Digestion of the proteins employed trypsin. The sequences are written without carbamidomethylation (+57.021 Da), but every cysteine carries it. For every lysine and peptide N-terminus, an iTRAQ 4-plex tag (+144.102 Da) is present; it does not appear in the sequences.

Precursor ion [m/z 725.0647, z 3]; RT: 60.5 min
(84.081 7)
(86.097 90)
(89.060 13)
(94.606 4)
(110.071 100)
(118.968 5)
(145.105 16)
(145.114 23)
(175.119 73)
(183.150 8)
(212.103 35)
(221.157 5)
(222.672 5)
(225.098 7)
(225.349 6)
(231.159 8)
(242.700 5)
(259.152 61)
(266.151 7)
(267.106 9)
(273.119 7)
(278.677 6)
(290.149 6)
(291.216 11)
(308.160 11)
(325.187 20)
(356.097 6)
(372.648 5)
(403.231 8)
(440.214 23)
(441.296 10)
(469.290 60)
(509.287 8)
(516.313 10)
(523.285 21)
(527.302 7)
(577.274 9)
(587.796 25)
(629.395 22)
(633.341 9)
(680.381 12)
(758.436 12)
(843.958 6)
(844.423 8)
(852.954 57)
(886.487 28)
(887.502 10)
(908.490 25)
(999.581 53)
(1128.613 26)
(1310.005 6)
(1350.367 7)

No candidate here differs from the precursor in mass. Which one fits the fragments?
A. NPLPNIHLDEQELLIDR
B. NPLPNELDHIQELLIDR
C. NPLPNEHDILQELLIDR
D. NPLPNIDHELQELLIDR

Candidate D.

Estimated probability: 0.99
Peak annotations: 86.097 L/I immonium, 110.071 H immonium, 175.119 y1, 212.103 internal PN, 231.159 a1, 259.152 b1, 267.106 internal HE, 273.119 y2-NH3, 290.149 y2, 325.187 internal LPN, 403.231 y3, 440.214 internal PNID, 441.296 a3, 469.290 b3, 516.313 y4, 523.285 b8^2+, 577.274 internal PNIDH, 587.796 b9^2+, 629.395 y5, 633.341 y10^2+, 680.381 b5, 758.436 y6, 843.958 y14-H2O^2+, 844.423 y14-NH3^2+, 852.954 y14^2+, 886.487 y7, 908.490 b7, 999.581 y8, 1128.613 y9